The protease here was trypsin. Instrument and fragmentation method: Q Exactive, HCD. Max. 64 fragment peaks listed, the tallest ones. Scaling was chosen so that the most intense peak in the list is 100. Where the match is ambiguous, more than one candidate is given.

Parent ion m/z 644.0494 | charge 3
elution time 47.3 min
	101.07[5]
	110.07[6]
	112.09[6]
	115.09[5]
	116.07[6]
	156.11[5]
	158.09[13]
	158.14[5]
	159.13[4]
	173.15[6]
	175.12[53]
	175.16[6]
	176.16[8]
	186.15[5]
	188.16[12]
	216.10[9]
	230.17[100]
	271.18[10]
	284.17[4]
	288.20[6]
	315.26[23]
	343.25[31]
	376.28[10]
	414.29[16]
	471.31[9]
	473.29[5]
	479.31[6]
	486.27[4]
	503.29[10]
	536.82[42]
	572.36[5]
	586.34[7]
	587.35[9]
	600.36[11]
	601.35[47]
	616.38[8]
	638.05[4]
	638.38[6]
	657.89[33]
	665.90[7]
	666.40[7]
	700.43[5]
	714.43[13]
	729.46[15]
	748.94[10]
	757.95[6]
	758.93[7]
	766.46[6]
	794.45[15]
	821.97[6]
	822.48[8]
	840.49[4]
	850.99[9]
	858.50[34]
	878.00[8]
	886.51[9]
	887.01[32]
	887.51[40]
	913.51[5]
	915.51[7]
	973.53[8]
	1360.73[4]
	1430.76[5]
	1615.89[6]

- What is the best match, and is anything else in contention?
  [+229.1629]-LAGEK[+229.1629]DELLSQIR (confidence 99%)

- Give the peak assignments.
  immonium Q = 101.07 | immonium R-NH3 = 112.09 | y(1)-NH3 = 158.09 | y(1) = 175.12 | int. SQ = 216.10 | whole tag = 230.17 | y(2)-NH3 = 271.18 | y(2) = 288.20 | a(1) = 315.26 | b(1) = 343.25 | b(2) = 414.29 | b(3) = 471.31 | int. K[+229.1629]D = 473.29 | b(5) 2+ = 479.31 | y(4)-NH3 = 486.27 | y(4) = 503.29 | b(6) 2+ = 536.82 | a(4) = 572.36 | b(4) = 600.36 | b(7) 2+ = 601.35 | y(5) = 616.38 | parent-H2O 3+ = 638.05 | parent-H2O 3+ isotope = 638.38 | b(8) 2+ = 657.89 | y(9) 2+ = 665.90 | y(9) 2+ isotope = 666.40 | b(9) 2+ = 714.43 | y(6) = 729.46 | b(10)-H2O 2+ = 748.94 | b(10) 2+ = 757.95 | y(11) 2+ = 758.93 | y(12) 2+ = 794.45 | b(11) 2+ = 821.97 | b(11) 2+ isotope = 822.48 | y(7)-H2O = 840.49 | y(7) = 858.50 | y(8) = 973.53